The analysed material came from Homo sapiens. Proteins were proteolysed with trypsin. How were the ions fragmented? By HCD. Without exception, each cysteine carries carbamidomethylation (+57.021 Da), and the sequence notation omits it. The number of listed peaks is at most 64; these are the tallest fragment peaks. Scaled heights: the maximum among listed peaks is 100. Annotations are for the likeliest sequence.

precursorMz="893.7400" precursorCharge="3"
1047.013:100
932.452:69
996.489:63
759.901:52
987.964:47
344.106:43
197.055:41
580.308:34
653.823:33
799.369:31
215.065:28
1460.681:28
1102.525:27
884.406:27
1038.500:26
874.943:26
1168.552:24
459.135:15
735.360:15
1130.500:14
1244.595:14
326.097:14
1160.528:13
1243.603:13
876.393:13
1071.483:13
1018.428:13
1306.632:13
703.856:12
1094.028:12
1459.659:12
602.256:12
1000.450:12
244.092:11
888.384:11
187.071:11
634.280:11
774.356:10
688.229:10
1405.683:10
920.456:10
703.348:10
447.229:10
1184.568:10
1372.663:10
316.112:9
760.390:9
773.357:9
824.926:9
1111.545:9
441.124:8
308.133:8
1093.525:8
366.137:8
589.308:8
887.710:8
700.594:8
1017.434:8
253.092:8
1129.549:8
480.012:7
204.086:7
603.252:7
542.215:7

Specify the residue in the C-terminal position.
Lysine, K.

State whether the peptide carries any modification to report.
Affirmative: acetylation on the N-terminus.

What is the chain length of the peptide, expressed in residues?
The peptide is 24 residues long.

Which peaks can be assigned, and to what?
580.308 y(5) | 920.456 y(9) | 589.308 y(11) 2+ | 1306.632 y(12) | 653.823 y(12) 2+ | 1405.683 y(13) | 703.348 y(13) 2+ | 759.901 y(14) 2+ | 874.943 y(16) 2+ | 932.452 y(17) 2+ | 996.489 y(18) 2+ | 1047.013 y(19) 2+ | 1168.552 y(21) 2+ | 215.065 b(2) | 344.106 b(3) | 459.135 b(4) | 688.229 b(6) | 987.964 y(18)-NH3 2+ | 1038.500 y(19)-NH3 2+ | 1102.525 y(20)-NH3 2+ | 197.055 b(2)-H2O | 326.097 b(3)-H2O | 441.124 b(4)-H2O | 187.071 a(2) | 316.112 a(3) | 244.092 internal DQ | 703.856 y(13) 2+ isotope

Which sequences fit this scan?
(ac)-DGEDQTQDTELVETRPAGDGTFQK, 99%

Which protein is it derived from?
HLA class I histocompatibility antigen, A alpha chain (HLA-A, P04439), residues 244 to 267 (other genes whose proteins hold it: 2).

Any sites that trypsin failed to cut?
Zero missed sites.